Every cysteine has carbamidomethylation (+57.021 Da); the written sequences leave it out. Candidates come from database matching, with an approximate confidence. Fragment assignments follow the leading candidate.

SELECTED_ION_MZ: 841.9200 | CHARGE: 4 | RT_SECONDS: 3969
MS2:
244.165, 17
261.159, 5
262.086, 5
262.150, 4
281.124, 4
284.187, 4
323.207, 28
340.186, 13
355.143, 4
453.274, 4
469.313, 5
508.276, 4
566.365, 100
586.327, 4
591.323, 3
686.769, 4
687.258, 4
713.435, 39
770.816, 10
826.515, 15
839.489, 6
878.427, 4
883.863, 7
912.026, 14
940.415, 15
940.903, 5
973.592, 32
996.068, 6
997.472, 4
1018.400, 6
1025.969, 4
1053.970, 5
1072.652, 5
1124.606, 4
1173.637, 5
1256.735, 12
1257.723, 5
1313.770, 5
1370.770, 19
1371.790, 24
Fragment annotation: 566.365 y5 | 713.435 y6 | 973.592 y8 | 323.207 int. PPK | 244.165 y2 | 826.515 y7 | 1256.735 y11 | 883.863 b14-H2O^2+ | 839.489 y16^2+ | 261.159 int. FL | 469.313 y4 | 1072.652 y9 | 1313.770 y12 | 355.143 int. CPP
Top hit: [Carbamyl]-ERKCCVECPPCPAPPVAGPSVFLFPPKPK (probable, 90%)
Elemental formula: C150H234N40O40S4
Precursor error: +3.6 ppm
Intensity explained: 60%
Backbone bonds with an ion: 10 of 28
From protein: Immunoglobulin heavy constant gamma 2 (IGHG2, P01859)
Protein positions: 99-127
Taxon: Homo sapiens
Precursor neutral mass: 3363.651 Da
Residues the ladder does not order: E1-A13, P14-A17, P19-S20, P26-K27, P28-K29

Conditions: The sample originates from Homo sapiens. The sample: material: serum antibodies; extract: desmoglein affinity column unbound fraction; method: LC-MS/MS, Q Exactive Plus. Fragment ions were generated by HCD.